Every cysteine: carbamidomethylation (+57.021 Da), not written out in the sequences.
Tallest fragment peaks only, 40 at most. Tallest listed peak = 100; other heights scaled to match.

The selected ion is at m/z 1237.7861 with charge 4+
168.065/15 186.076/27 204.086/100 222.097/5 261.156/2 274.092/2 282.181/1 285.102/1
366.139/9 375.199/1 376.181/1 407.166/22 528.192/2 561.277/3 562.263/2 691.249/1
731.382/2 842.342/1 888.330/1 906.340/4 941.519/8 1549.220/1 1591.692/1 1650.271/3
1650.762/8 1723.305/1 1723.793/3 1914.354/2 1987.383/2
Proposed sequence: not identified
Neutral mass: 4947.115 Da

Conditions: Digested with trypsin. How were the ions fragmented? By HCD.